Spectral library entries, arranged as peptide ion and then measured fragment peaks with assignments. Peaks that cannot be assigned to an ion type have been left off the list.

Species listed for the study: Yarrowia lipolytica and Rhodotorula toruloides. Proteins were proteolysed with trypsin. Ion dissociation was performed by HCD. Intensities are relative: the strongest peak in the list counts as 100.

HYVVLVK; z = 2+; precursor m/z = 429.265
110.07 100 imm. H
129.10 57 y1-H2O
130.09 65 y1-NH3
136.08 7 imm. Y
147.11 97 y1
199.15 7 internal-VV
246.18 29 y2
263.14 14 internal-YV
273.14 38 a2
301.13 52 b2
312.23 13 internal-VVL
359.27 17 y3
362.21 17 internal-YVV
382.19 16 b3-H2O
400.20 37 b3
458.34 10 y4
499.27 85 b4
557.41 24 y5
584.36 25 a5
612.35 97 b5
711.42 22 b6
720.47 40 y6
Estimated confidence: 99%

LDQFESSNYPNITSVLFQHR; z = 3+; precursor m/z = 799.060
136.07 6 imm. Y
175.12 10 y1
201.12 7 a2
202.08 3 internal-SN
212.10 13 internal-PN
229.12 15 b2
244.09 14 internal-DQ
248.14 5 internal-QF-CO
259.11 5 internal-FE-H2O
276.13 6 internal-QF
277.12 6 internal-FE
289.11 5 internal-SSN
312.18 10 y2
325.19 6 internal-PNI
329.18 3 a3
339.17 3 b3-H2O
357.18 47 b3
391.16 6 internal-DQF
405.18 5 internal-QFE
426.24 4 internal-PNIT
440.24 14 y3
452.18 7 internal-SSNY
476.25 9 a4
486.23 3 b4-H2O
494.27 12 y8(2+)
504.25 10 b4
520.20 5 internal-DQFE
587.30 31 y4
615.27 5 b5-H2O
616.26 3 b5-NH3
633.29 12 b5
647.85 4 y11-NH3(2+)
656.36 87 y11(2+)
700.39 35 y5
720.32 3 b6
723.02 5 y18(3+)
737.89 44 y12(2+)
786.40 6 y13-NH3(2+)
793.06 5 parent-H2O(3+)
793.38 5 parent-NH3(3+)
794.91 27 y13(2+)
829.42 3 y14-H2O(2+)
829.92 5 y14-NH3(2+)
838.43 42 y14(2+)
872.94 9 y15-H2O(2+)
881.95 100 y15(2+)
886.49 36 y7
937.46 21 y16-H2O(2+)
946.47 86 y16(2+)
987.53 72 y8
1010.99 8 y17-H2O(2+)
1020.00 92 y17(2+)
1067.43 5 b9-NH3
1075.01 3 y18-H2O(2+)
1075.51 17 y18-NH3(2+)
1084.03 10 y18(2+)
1084.46 14 b9
1100.62 11 y9
1141.54 19 y19(2+)
1214.66 12 y10
1294.70 3 y11-NH3
1295.55 5 b11
1311.71 96 y11
1474.78 5 y12
Estimated confidence: 99%

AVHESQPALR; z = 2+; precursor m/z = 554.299
110.07 12 imm. H
143.12 7 a2
171.11 1 b2
175.12 4 y1
237.13 1 internal-VH
239.11 2 internal-HE-CO
249.10 2 internal-HE-H2O
267.11 9 internal-HE
290.16 6 b3-H2O
308.17 17 b3
409.22 1 a4
437.21 7 b4
439.26 2 y4-NH3
456.29 11 y4
460.24 4 y8-H2O(2+)
460.73 2 y8-NH3(2+)
469.25 100 y8(2+)
482.20 2 internal-HESQ
518.78 6 y9(2+)
524.25 2 b5
545.29 5 parent-H2O(2+)
584.35 4 y5
634.29 2 b6-H2O
652.30 3 b6
671.38 30 y6
782.42 2 y7-H2O
800.43 40 y7
933.48 1 b9
937.48 13 y8
Estimated confidence: 99%